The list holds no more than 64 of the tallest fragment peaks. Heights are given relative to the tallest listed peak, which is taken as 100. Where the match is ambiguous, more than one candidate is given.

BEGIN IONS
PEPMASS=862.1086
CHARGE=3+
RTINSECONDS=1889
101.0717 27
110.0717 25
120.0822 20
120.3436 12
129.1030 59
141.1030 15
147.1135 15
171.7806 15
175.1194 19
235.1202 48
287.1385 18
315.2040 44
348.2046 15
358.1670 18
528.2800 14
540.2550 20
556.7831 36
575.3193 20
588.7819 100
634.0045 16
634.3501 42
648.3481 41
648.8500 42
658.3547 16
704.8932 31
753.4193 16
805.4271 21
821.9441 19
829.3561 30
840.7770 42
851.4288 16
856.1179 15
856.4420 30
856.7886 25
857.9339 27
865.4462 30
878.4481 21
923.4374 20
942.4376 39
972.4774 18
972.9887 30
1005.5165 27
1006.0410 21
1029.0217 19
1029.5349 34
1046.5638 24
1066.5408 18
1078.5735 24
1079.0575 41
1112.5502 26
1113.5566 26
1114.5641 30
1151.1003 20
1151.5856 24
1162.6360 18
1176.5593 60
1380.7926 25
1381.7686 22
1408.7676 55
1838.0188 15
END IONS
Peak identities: y1 +R at 175.1194; y3^2+ +M[+15.9949]F at 235.1202; y7 at 829.3561; y8 +I at 942.4376; y9^2+ +H at 540.2550; y10 +P at 1176.5593; y10^2+ at 588.7819; y14^2+ at 865.4462; y16^2+ +VD at 972.4774; y17^2+ +L at 1029.0217; y18^2+ +V at 1078.5735; b3 +GTQ at 287.1385; b4 +A at 358.1670; b6 +AV at 528.2800; b12^2+ at 648.3481; b13 +I at 1408.7676; b13^2+ at 704.8932; b14^2+ +P at 753.4193; b15^2+ +H at 821.9441; y10-64 at 1112.5502; y10-64^2+ at 556.7831; y18-64^2+ at 1046.5638; parent-64^3+ at 840.7770; parent-18^3+ at 856.1179; parent-17^3+ at 856.4420; HIP internal at 348.2046; imm(Q) at 101.0717; imm(H) at 110.0717; imm(F) at 120.0822; b12^2+ M+1 at 648.8500; y10-64 M+1 at 1113.5566; y10-64 M+2 at 1114.5641
Peptide: GTQAAVLVDRFHIPHISTGDM[+15.9949]FR (0.99)
Modified residues: oxidation on M21 | Calculated mass: 2583.3016 Da | Precursor mass error: +0.9 ppm | Backbone bonds with an ion: 13 of 22 | Source protein: Adenylate kinase (adk, A0A8S0WEI5) | Protein's organism: Acididesulfobacillus acetoxydans | Observed mass: 2583.304 Da

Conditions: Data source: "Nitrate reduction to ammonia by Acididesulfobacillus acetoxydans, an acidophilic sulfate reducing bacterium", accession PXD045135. The sample was taken from Acididesulfobacillus acetoxydans. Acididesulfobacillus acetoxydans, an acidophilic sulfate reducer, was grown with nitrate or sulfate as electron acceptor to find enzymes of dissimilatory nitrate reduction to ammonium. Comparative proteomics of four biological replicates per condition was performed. Sample conditions: strain: DSM 29876; material: cells; medium: anoxic basal medium with glycerol and yeast extract; time: mid-exponential phase; treatment: sulfate as electron acceptor (20 mM sulfate). The proteins underwent trypsin digestion. The instrument was Orbitrap Exploris 480, and the fragmentation method was HCD.